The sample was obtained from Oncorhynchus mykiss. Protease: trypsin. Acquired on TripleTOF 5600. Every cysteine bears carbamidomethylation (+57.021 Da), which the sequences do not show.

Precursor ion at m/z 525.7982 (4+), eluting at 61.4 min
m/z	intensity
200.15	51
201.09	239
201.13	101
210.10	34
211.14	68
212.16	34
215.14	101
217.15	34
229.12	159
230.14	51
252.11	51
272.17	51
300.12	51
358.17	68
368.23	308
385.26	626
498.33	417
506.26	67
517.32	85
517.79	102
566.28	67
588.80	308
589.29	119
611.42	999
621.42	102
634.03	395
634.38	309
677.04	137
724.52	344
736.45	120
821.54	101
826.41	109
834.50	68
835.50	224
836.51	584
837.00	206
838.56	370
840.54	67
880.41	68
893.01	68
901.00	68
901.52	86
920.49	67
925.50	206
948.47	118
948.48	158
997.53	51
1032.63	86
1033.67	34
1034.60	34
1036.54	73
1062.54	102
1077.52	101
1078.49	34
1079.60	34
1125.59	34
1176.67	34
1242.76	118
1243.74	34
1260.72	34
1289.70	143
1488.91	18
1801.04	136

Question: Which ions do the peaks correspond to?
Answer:
201.09  b2
211.14  int PL
229.12  int EV
368.23  y3-NH3
385.26  y3
498.33  y4
611.42  y5
634.03  y16^3
677.04  y17^3
724.52  y6
821.54  y7-NH3
836.51  y14^2
838.56  y7
901.00  y15^2
1032.63  y9
1125.59  b10
1242.76  y11
1801.04  y15

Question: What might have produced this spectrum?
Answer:
- AEVELCRPLGHNILIPIR | 99%

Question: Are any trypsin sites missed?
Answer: No missed sites.

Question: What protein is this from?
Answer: Alpha-2-macroglobulin-like (LOC110507159, A0A8C7UWG2), residues 261 to 278.